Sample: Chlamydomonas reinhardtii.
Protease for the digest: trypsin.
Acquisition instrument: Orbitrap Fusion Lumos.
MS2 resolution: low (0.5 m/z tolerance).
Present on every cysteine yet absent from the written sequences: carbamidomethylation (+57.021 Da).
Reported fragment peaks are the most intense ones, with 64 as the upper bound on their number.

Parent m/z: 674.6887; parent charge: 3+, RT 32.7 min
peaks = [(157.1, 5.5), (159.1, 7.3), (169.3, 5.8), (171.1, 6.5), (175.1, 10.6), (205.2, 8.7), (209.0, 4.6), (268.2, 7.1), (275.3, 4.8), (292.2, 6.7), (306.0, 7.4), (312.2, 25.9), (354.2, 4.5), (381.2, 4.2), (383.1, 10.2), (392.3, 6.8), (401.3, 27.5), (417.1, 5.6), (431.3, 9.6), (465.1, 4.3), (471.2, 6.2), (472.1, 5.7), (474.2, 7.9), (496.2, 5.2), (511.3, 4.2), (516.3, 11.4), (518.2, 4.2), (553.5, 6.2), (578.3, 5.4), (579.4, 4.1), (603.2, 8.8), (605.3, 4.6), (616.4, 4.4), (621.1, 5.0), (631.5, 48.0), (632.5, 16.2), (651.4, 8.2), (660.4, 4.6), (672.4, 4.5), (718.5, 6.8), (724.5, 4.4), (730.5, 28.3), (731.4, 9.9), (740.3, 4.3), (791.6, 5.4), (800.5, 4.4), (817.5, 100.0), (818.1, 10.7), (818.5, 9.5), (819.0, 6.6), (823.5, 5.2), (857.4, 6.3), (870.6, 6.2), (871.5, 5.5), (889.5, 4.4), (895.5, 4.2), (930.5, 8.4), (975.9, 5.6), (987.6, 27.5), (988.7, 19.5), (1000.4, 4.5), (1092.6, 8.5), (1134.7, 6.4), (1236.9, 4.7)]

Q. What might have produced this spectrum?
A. YKPVDPSTFGLSVDDILR, probability 99%

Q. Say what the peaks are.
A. y1 +R 175.1 | y3 +IL 401.3 | y4 +D 516.3 | y5 +D 631.5 | y6 +V 730.5 | y8 +LS 930.5 | y9 +G 987.6 | y10 +F 1134.7 | b2 +YK 292.2 | b9^2+ 518.2 | b10 +G 1092.6 | y7-NH3 800.5 | b5 or b11^2+ 603.2 | y7 or y15^2+ 817.5 | y5 isotope 632.5 | y6 isotope 731.4 | y9 isotope 988.7

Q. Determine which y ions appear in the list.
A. y1, y3, y4, y5, y6, y8, y9 and y10.

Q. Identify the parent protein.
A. Kri1-like C-terminal domain-containing protein (CHLRE_10g441450v5, A0A2K3DAJ4), residues 579 to 596.

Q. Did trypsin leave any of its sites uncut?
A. No, none.

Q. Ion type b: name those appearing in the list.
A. b2, b9 and b10.